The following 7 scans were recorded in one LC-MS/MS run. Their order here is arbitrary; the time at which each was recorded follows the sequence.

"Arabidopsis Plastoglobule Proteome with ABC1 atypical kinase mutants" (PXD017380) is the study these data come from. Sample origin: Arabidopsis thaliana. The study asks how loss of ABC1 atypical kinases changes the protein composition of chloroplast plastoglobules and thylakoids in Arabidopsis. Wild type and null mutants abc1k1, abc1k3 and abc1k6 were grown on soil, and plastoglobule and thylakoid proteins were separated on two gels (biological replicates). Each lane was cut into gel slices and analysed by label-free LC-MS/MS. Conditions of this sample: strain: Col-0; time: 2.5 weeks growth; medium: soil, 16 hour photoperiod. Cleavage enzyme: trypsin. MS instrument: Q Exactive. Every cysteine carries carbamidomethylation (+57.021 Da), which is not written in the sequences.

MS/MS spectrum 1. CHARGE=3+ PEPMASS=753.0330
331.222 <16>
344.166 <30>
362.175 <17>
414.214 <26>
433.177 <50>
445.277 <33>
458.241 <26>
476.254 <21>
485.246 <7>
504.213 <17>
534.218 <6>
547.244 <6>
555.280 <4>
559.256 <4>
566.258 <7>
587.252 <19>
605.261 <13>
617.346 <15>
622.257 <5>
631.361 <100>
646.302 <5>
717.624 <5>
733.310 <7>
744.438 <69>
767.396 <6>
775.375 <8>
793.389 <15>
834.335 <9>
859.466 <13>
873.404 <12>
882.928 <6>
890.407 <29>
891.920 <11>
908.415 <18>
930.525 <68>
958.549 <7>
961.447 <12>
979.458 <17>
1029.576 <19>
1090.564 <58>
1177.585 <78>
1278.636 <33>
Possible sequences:
  QVFTPGYDATSCWLWNLAK (99%)
Fragment ions: 631.361 y5, 1177.585 y9, 744.438 y6, 930.525 y7, 1090.564 y8, 433.177 internal PGYD, 1278.636 y10, 445.277 y4, 890.407 b8-H2O, 414.214 internal LWN, 458.241 b4-H2O, 476.254 b4, 908.415 b8, 979.458 b9, 504.213 internal PGYDA, 793.389 b7, 605.261 internal PGYDAT, 961.447 b9-H2O, 775.375 b7-H2O
RT: 46.0 min

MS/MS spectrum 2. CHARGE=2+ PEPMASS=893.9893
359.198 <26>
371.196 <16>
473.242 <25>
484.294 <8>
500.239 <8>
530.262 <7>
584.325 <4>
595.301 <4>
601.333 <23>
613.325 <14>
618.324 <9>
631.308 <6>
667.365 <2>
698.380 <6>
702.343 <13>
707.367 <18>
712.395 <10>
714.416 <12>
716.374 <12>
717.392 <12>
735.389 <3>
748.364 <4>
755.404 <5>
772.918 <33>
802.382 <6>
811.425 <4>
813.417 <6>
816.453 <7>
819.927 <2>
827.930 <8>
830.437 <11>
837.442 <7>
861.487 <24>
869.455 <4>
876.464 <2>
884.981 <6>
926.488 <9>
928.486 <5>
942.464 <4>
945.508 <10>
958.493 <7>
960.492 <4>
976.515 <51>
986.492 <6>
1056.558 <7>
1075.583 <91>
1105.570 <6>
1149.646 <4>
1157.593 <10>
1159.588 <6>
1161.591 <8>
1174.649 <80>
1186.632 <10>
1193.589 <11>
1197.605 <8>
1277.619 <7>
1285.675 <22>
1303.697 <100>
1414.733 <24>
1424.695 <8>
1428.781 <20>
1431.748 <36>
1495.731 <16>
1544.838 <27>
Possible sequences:
  LELQEVVDFLKNPDK (99%)
Fragment ions: 1303.697 y11, 1075.583 y9, 1174.649 y10, 976.515 y8, 1431.748 y12, 772.918 y13^2, 1544.838 y13, 359.198 y3, 473.242 y4, 861.487 y7, 1414.733 y12-NH3, 601.333 y5, 1285.675 y11-H2O, 1428.781 b12, 707.367 y12-H2O^2, 371.196 internal ELQ, 613.325 b5, 716.374 y12^2, 714.416 y6, 712.395 b6, 1186.632 b10, 926.488 b8, 500.239 internal ELQE, 837.442 y14^2, 958.493 y8-H2O, 884.981 precursor-H2O^2, 595.301 b5-H2O
RT: 43.3 min

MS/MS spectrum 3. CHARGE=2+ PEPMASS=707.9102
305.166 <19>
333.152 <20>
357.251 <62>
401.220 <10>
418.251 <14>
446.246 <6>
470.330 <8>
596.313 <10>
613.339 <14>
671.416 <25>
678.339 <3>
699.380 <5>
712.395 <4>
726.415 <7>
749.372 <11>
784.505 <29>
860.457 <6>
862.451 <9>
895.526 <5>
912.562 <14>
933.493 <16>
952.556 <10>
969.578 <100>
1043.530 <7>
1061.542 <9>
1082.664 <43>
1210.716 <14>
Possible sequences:
  GFGALGQLSNIPLK (99%)
Fragment ions: 969.578 y9, 357.251 y3, 1082.664 y10, 784.505 y7, 671.416 y6, 333.152 b4, 1210.716 y12, 418.251 a5, 912.562 y8, 952.556 y9-NH3, 470.330 y4, 446.246 b5, 895.526 y8-NH3, 699.380 precursor-NH3^2
RT: 39.7 min

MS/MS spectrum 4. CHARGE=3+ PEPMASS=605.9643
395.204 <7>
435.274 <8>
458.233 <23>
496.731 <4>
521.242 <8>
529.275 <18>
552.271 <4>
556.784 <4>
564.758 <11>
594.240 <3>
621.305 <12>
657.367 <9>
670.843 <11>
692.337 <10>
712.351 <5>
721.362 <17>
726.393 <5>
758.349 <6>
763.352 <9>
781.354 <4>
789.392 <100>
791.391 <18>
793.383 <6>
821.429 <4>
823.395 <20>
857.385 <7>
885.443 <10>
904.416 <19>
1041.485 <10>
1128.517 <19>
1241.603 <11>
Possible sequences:
  GLGM(+15.99)TVISHDPYAPADR (99%)
Fragment ions: 789.392 y7, 458.233 y4, 823.395 y15^2, 1128.517 y10, 904.416 y8, 529.275 y5, 791.391 y15-CH4SO^2, 721.362 y13^2, 621.305 y11^2, 670.843 y12^2, 564.758 y10^2, 1241.603 y11, 1041.485 y9, 692.337 y6, 521.242 y9^2, 395.204 y7^2, 712.351 y13-H2O^2
RT: 30.8 min

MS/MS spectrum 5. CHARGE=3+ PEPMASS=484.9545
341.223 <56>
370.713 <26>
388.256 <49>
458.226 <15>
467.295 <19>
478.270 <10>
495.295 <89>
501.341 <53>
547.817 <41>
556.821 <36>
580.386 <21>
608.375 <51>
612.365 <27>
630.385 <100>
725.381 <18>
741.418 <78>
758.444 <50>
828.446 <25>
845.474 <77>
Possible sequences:
  VQLPGLSQELLQK (99%)
Fragment ions: 630.385 y5, 495.295 b5, 741.418 y6-NH3, 845.474 y7, 341.223 b3, 501.341 y4, 608.375 b6, 758.444 y6, 388.256 y3, 547.817 y10-H2O^2, 556.821 y10^2, 828.446 y7-NH3, 580.386 a6, 458.226 internal LSQE, 478.270 b5-NH3
RT: 38.3 min

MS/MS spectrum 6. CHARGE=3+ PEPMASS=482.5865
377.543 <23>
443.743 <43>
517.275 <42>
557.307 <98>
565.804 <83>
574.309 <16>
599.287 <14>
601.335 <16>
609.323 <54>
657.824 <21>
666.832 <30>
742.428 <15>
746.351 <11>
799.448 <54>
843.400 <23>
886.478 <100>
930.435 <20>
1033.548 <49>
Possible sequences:
  LDSPFSGGKPGDLR (99%)
Fragment ions: 886.478 y9, 557.307 y5, 565.804 y11^2, 799.448 y8, 609.323 y12^2, 1033.548 y10, 443.743 y9^2, 517.275 y10^2, 666.832 y13^2, 657.824 y13-H2O^2, 742.428 y7
RT: 30.5 min

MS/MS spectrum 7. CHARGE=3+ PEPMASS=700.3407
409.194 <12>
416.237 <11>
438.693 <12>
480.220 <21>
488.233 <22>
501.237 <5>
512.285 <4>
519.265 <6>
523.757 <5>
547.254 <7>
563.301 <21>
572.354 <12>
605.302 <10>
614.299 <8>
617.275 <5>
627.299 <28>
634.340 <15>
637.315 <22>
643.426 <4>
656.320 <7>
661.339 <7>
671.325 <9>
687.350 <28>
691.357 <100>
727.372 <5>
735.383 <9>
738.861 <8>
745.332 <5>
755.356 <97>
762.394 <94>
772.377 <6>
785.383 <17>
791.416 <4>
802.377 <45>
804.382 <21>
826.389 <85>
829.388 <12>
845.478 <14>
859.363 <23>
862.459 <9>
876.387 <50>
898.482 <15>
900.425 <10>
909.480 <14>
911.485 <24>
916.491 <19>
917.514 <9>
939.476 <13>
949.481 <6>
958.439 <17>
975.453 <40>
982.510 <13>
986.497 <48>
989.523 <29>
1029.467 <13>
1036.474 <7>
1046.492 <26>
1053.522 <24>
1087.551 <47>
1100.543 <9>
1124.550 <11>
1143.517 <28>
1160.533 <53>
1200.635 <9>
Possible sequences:
  VGEFNSQNVANIAGAFASM(+15.99)R (99%)
Fragment ions: 691.357 y7-CH4SO, 755.356 y7, 762.394 y8-CH4SO, 826.389 y8, 1160.533 b11, 876.387 b8, 975.453 b9, 989.523 y10-CH4SO, 1143.517 b11-NH3, 627.299 y5, 1046.492 b10, 1053.522 y10, 859.363 b8-NH3, 480.220 y4, 958.439 b9-NH3, 939.476 y9, 1029.467 b10-NH3, 409.194 y3, 1124.550 y11, 547.254 b5, 1036.474 y10-NH3
RT: 40.5 min